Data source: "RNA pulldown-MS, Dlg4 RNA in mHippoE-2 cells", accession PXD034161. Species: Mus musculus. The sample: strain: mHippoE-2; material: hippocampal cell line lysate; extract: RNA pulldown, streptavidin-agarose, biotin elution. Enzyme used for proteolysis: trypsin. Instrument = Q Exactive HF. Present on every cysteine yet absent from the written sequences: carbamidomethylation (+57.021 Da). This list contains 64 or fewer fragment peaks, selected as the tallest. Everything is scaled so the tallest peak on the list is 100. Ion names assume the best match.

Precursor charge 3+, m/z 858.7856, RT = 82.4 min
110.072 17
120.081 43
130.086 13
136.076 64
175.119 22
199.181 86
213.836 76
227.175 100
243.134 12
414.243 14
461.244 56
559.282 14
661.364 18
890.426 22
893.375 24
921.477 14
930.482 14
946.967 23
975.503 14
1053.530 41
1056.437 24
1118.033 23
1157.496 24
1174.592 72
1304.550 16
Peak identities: 175.119 -> y1 +R | 559.282 -> y5 | 893.375 -> y8 +SSC | 1056.437 -> y9 +Y | 1157.496 -> y10 +T | 1304.550 -> y11 +F | 890.426 -> y15^2 | 946.967 -> y16^2 +L | 1053.530 -> y18^2 +NV | 1118.033 -> y19^2 +E | 1174.592 -> y20^2 +L | 227.175 -> b2 +IL | 199.181 -> a2 | 243.134 -> int. LE | 110.072 -> immonium H | 120.081 -> immonium F | 136.076 -> immonium Y
Candidate peptides:
  ILLENVLKPLHFTYSSCPEASR	near certain
Modifications: only the fixed ones | Formula: C116H184N30O34S | Precursor error: +1.5 ppm | Share of listed intensity explained: 74% | Backbone bonds with an ion: 11 of 21 | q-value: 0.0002 | Organism: Mus musculus | Precursor neutral mass: 2573.335 Da | Residues whose order the peaks leave open: N5-V6, K8-H11, S15-C17, P18-S21